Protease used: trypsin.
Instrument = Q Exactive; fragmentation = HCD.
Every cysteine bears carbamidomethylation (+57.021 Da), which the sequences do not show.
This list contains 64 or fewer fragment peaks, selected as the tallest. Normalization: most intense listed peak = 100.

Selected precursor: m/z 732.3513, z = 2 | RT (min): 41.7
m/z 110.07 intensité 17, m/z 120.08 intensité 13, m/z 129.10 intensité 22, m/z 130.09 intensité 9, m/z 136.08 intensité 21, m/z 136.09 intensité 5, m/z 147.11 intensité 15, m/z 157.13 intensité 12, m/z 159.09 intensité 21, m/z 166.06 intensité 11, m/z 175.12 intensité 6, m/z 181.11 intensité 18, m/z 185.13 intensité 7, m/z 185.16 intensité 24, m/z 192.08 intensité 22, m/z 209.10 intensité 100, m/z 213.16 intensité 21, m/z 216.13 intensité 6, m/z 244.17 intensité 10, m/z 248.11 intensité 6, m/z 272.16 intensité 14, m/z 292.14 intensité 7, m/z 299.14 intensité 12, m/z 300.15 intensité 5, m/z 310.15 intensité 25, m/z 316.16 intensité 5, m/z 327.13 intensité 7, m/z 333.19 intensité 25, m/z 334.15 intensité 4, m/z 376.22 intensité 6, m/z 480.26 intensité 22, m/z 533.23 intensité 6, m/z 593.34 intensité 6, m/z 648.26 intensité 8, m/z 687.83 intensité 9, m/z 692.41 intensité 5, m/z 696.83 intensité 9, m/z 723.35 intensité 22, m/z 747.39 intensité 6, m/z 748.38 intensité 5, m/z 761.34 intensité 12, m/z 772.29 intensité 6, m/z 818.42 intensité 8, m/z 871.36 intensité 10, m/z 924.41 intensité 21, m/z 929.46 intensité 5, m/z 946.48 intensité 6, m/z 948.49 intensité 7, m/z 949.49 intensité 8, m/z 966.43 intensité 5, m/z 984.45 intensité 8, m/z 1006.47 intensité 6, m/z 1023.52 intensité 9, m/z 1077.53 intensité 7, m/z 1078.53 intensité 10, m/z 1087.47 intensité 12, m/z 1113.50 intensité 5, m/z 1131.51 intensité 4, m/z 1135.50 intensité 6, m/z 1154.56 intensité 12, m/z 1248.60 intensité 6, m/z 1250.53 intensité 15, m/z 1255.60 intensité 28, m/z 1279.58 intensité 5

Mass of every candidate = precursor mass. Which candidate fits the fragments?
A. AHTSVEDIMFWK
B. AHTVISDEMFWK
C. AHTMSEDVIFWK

Candidate C. For the b and y ions, the match counts are 10 for A, 10 for B and 15 for C.

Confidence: very high, 99%
Assigned peaks: {"Imm-H": 110.07, "Imm-F": 120.08, "y1-H2O": 129.10, "y1-NH3": 130.09, "y1": 147.11, "Imm-W": 159.09, "a2": 181.11, "int(VI-CO)": 185.16, "b2": 209.10, "int(VI)": 213.16, "b3-H2O": 292.14, "b3": 310.15, "y2-NH3": 316.16, "y2": 333.19, "int(FW)": 334.15, "y3": 480.26, "y4": 593.34, "y11-H2O++": 687.83, "y5": 692.41, "y11++": 696.83, "precursor-H2O++": 723.35, "b7": 772.29, "b8": 871.36, "b9-H2O": 966.43, "b9": 984.45, "y8": 1023.52, "b10-H2O": 1113.50, "b10": 1131.51, "y9": 1154.56, "y10": 1255.60}